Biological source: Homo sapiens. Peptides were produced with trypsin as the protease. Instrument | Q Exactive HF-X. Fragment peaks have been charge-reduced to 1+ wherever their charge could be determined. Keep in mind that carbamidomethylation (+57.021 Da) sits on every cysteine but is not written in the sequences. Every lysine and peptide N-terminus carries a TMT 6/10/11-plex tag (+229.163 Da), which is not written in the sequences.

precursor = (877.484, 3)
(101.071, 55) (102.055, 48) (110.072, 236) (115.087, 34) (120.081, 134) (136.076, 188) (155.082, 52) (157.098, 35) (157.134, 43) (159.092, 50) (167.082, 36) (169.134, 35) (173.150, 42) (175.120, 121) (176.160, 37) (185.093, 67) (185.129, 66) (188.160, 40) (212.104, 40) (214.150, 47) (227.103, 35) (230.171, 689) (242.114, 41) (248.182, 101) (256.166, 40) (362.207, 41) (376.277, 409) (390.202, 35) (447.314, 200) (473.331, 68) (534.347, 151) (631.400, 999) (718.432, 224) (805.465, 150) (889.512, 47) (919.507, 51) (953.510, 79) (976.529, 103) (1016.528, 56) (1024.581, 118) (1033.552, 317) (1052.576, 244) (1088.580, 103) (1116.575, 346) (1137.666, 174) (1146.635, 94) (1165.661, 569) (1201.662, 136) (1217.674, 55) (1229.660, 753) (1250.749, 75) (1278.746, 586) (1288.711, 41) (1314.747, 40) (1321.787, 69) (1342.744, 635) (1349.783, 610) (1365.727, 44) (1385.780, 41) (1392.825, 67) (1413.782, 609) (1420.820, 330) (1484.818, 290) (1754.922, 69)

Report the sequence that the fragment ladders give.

A precursor at m/z 877.484 with charge 3+ means a neutral mass of 2629.430 Da.

y ions: C-terminus first, starting mass water plus a proton (19.018):
y1 376.277: +357.259 = K(+229.16)
y2 447.314: +71.037 = A
y3 534.347: +87.033 = S
y4 631.400: +97.053 = P
y5 718.432: +87.032 = S
y6 805.465: +87.033 = S
y7 919.507: +114.042 = N
y8 976.529: +57.022 = G
y9 1033.552: +57.023 = G
y10 1146.635: +113.083 = L/I
y11 1217.674: +71.039 = A
y12 1288.711: +71.037 = A
Mass difference, last y ion to MH+: 1341.73 = a gap of unknown composition

In the b series, reading runs from the N-terminus and begins at a proton (1.007):
b? 953.510: +952.503 = a gap of unknown composition
b? 1116.575: +163.065 = Y
b? 1229.660: +113.085 = L/I
b? 1342.744: +113.084 = L/I
b? 1413.782: +71.038 = A
b? 1484.818: +71.036 = A

These steps get as far as (952.503 Da)YLLAALGGNSSPSAK, leaving the gaps open. Leu and Ile weigh the same, so both are written L.

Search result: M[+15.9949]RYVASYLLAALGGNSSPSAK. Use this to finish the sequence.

952.503 = [+229.1629]-M[+15.9949]RYVAS (calculated 952.500)
Total: 2629.430 Da calculated, 2629.430 Da from the precursor.

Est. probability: 99%
What each peak is:
imm(Y)	136.08
internal-SP-CO	157.10
internal-LA-CO	157.13
internal-SP-H2O	167.08
internal-SP	185.09
internal-LA	185.13
tag ion	230.17
internal-LAA	256.17
y1	376.28
y2	447.31
y3	534.35
y4	631.40
y5	718.43
y6	805.47
b6-CH4SO	889.51
y7	919.51
b6	953.51
y8	976.53
y9-NH3	1016.53
y9	1033.55
b7-CH4SO	1052.58
a7	1088.58
b7	1116.58
y10	1146.64
b8-CH4SO	1165.66
a8	1201.66
y11	1217.67
b8	1229.66
b9-CH4SO	1278.75
y12	1288.71
a9	1314.75
b9	1342.74
b10-CH4SO	1349.78
a10	1385.78
b10	1413.78
b11-CH4SO	1420.82
b11	1484.82